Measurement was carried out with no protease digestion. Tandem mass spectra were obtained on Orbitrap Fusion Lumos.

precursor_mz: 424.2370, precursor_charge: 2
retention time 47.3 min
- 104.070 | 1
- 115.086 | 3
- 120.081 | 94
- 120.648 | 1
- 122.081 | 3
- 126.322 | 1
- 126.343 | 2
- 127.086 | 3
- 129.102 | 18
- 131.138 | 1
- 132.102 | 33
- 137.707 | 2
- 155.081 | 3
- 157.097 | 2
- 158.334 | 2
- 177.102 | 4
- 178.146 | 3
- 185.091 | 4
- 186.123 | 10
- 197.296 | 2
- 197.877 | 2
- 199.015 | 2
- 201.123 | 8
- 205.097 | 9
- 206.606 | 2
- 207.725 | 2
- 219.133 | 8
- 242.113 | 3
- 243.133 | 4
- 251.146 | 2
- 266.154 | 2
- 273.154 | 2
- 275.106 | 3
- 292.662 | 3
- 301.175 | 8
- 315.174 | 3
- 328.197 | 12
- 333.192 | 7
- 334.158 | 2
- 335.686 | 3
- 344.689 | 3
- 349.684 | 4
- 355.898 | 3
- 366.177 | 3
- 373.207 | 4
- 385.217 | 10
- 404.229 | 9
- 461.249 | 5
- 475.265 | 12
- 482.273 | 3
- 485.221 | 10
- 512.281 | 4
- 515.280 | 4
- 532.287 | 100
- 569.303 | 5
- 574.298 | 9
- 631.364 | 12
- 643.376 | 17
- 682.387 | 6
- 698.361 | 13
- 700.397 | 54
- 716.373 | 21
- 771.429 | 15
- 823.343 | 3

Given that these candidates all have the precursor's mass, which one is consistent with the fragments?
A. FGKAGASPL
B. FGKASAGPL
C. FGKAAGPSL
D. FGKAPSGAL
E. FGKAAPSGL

Best fit: C

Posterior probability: 99%
Fragment annotation:
- 532.29: b6
- 120.08: imm F
- 700.40: y8
- 132.10: y1
- 716.37: b8
- 643.38: y7
- 698.36: b8-H2O
- 475.27: b5
- 328.20: int. GKAA
- 186.12: int. GK
- 205.10: b2
- 404.23: b4
- 219.13: y2
- 201.12: y2-H2O
- 333.19: b3
- 682.39: y8-H2O
- 177.10: a2
- 373.21: y4
- 185.09: int. PS
- 515.28: y6
- 349.68: b8-H2O++
- 315.17: b7++
- 127.09: int. GP-CO
- 155.08: int. GP
- 242.11: int. GPS
- 157.10: int. PS-CO